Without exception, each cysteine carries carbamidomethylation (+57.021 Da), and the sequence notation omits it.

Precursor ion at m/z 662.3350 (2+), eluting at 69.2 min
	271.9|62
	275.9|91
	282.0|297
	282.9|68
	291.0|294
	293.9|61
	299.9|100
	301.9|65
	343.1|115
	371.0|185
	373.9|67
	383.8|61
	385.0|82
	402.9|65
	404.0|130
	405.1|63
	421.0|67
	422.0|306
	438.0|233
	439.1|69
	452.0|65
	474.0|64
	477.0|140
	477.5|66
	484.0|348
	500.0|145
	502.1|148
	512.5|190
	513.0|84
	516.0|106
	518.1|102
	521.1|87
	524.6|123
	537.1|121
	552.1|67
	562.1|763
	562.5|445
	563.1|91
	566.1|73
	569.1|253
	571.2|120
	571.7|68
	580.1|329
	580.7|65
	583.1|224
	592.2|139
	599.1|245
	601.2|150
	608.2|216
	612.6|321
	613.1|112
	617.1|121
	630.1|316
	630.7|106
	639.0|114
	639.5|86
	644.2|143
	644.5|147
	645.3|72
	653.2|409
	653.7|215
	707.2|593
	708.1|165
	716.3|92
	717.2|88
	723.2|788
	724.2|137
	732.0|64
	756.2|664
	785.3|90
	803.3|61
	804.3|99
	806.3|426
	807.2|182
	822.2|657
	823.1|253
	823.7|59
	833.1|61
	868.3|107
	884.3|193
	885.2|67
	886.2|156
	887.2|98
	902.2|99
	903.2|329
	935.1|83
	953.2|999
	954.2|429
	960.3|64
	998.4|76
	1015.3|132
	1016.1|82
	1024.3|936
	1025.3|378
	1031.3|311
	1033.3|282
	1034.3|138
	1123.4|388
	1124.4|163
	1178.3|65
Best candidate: VTVAMVDAVM[Oxidation]SGK
Estimated probability: 50%
Alternatives: VTVAM[Oxidation]VDAVMSGK (50%)
The fragments leave the site open.
Interpreted peaks (first sequence):
y3: 291.0
y4: 438.0
y5: 537.1
y6: 608.2
y7: 723.2
y8: 822.2
y9: 953.2
y10: 1024.3
y10^2+: 512.5
y11: 1123.4
y11^2+: 562.1
y12^2+: 612.6
b3: 299.9
b4: 371.0
b5: 502.1
b6: 601.2
b7: 716.3
b9: 886.2
b10: 1033.3
y4-NH3: 421.0
b3-H2O: 282.0
b5-H2O: 484.0
b6-H2O: 583.1
b9-H2O: 868.3
b10-H2O: 1015.3
a3: 271.9
a4: 343.1
a5: 474.0
prec-H2O^2+: 653.2
y4 13C: 439.1
y7 13C: 724.2
y8 13C: 823.1
b9 13C: 887.2
y9 13C: 954.2
b10-H2O 13C: 1016.1
y10 13C: 1025.3
b10 13C: 1034.3
y11 13C: 1124.4

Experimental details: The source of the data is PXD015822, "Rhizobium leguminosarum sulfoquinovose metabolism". organism=Rhizobium cf. leguminosarum. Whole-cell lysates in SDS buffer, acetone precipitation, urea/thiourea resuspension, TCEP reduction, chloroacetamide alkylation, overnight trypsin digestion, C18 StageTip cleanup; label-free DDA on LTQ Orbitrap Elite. Experimental condition: material: whole cell lysate; treatment: sulfoquinovose. Enzyme used for proteolysis: trypsin. Tandem mass spectra were obtained on LTQ Orbitrap Elite by means of CID fragmentation. Expect fragment mass errors of up to 0.5 m/z.